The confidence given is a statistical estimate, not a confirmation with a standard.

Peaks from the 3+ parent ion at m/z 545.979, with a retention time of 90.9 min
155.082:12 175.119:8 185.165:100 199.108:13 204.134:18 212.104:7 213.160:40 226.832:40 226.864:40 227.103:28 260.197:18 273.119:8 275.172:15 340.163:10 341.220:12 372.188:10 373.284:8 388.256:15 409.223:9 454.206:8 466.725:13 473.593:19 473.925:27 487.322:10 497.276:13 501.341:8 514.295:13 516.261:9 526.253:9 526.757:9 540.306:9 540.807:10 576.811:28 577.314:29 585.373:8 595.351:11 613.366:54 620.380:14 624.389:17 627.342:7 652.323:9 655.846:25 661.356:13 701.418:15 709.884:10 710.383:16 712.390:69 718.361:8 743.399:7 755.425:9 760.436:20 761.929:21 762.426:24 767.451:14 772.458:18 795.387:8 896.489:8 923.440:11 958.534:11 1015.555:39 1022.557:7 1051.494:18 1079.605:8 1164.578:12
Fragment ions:
m/z 260.20: y2+ +LK
m/z 373.28: y3+ +L
m/z 501.34: y4+ +Q
m/z 701.42: y6+ +AE
m/z 772.46: y7+ +A
m/z 958.53: y8+ +W
m/z 1015.56: y9+ +G
m/z 576.81: y10++ +H
m/z 627.34: y11++ +T
m/z 655.85: y12++ +G
m/z 712.39: y13++ +I
m/z 761.93: y14++ +V
m/z 213.16: b2+ +IV
m/z 613.37: y5-NH3+
m/z 755.43: y7-NH3+
m/z 185.17: a2+
m/z 540.31: precursor-NH3+++
m/z 409.22: int(IGTH)
m/z 577.31: y10++ iso1
m/z 762.43: y14++ iso1
Call: IVIGTHGWAAEQLLK
Probability correct: 0.99
Close rivals: n/a
Modified residues: none
Chemical formula: C76H122N20O20
Calculated monoisotopic mass: 1634.9144 Da
Cleavages seen: 12 of 14
Species: Escherichia coli
Termini: one end was not made by the enzyme

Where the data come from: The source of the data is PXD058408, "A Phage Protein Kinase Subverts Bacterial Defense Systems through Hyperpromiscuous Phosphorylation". In terms of species, the sample is from Escherichia coli. The protease here was trypsin. MS/MS fragmentation: HCD.